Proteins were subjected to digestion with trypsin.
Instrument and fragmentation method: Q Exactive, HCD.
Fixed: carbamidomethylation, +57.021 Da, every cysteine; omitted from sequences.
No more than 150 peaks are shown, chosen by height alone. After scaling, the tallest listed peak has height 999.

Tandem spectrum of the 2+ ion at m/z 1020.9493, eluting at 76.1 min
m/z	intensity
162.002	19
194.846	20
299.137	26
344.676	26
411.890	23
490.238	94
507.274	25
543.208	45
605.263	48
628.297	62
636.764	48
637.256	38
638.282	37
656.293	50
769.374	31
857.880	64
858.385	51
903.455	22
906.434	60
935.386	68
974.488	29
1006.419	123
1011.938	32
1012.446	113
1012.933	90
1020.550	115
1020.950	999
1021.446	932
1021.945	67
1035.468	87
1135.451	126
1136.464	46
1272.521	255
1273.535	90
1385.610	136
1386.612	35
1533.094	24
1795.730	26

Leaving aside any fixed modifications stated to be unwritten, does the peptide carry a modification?
No, nothing to report.

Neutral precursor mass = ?
Take the m/z, subtract 1.00728, multiply what remains by 2, and you get 2039.884 Da.

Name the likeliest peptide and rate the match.
YYSEIIHEATNDDNNSR (confidence 0.99)

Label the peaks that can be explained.
y4 490.24 | y5 +D 605.26 | y8 +TND 935.39 | y9 +A 1006.42 | y10 +E 1135.45 | y11 +H 1272.52 | y11²⁺ 636.76 | y12 +I 1385.61 | y15²⁺ +SEI 857.88 | b4 543.21 | b5 +I 656.29 | b6 +I 769.37 | b7 +H 906.43 | b8 +E 1035.47 | b5-H2O 638.28 | a2 299.14 | a5 628.30 | precursor-H2O²⁺ 1011.94 | precursor-NH3²⁺ 1012.45 | precursor²⁺ 1020.95 | y15²⁺ iso1 858.39 | precursor²⁺ iso1 1021.45 | precursor²⁺ iso2 1021.95 | y10 iso1 1136.46 | y11 iso1 1273.54 | y12 iso1 1386.61

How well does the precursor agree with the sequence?
The error is +1.0 ppm relative to the theoretical m/z of 1020.9483.